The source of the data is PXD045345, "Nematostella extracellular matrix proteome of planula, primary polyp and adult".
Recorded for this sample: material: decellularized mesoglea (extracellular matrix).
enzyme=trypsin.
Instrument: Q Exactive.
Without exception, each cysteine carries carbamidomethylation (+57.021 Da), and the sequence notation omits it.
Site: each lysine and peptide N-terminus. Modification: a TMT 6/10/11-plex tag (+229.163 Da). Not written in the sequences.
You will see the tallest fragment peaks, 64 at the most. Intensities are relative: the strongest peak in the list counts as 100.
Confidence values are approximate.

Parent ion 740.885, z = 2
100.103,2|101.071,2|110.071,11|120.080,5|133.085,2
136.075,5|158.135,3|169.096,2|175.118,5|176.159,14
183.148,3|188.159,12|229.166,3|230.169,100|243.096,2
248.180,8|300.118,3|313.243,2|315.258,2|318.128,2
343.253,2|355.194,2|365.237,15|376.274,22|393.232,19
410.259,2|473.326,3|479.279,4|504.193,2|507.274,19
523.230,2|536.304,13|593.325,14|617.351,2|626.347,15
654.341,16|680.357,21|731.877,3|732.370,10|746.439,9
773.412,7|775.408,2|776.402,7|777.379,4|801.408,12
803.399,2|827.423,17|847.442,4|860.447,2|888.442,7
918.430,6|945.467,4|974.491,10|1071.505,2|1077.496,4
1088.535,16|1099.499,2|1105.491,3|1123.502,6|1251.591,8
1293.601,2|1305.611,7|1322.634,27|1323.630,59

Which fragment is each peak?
{"376.274": "y1 +K", "536.304": "y2 +C", "593.325": "y3 +G", "680.357": "y4 +S", "827.423": "y5 +F", "974.491": "y6 +F", "1088.535": "y7 +N", "393.232": "b1 +Y", "507.274": "b2 +N", "654.341": "b3 +F", "801.408": "b4 +F", "888.442": "b5 +S", "945.467": "b6 +G", "1105.491": "b7 +C", "1071.505": "y7-NH3", "365.237": "a1", "479.279": "a2", "626.347": "a3", "773.412": "a4", "860.447": "a5", "1077.496": "a7", "731.877": "precursor-H2O^2+", "732.370": "precursor-NH3^2+", "120.080": "immonium F", "136.075": "immonium Y", "230.169": "tag ion"}

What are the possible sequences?
YNFFSGCK (0.99)

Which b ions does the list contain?
b1, b2, b3, b4, b5, b6 and b7.

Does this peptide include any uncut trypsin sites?
Missed sites: 0.